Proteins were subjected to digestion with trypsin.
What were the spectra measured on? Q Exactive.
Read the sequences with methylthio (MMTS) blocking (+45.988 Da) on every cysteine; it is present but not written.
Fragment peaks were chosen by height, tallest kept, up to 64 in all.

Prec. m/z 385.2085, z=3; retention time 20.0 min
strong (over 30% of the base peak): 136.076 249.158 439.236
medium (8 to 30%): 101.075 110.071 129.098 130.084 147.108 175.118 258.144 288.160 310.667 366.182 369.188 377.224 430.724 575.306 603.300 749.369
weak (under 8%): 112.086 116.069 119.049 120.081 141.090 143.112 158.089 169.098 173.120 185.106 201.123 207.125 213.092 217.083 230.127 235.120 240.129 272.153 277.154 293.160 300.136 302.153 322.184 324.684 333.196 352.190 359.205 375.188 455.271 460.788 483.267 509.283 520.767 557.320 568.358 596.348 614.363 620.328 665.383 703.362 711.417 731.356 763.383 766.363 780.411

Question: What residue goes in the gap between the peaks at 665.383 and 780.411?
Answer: The gap is 115.028, which matches aspartate (D), residue mass 115.027.

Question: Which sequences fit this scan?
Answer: LYPDRPHQK, 99%

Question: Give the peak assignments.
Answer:
110.071  imm H
112.086  imm R-NH3
130.084  y1-NH3
136.076  imm Y
207.125  int(PH-CO)
235.120  int(PH)
249.158  a2
258.144  y2-NH3
277.154  b2
293.160  y7³⁺
324.684  y5-NH3²⁺
333.196  y5²⁺
369.188  int(PDR)
430.724  y7-NH3²⁺
439.236  y7²⁺
509.283  y4
520.767  y8²⁺
603.300  int(PDRPH)
665.383  y5
731.356  int(PDRPHQ)
763.383  y6-NH3
780.411  y6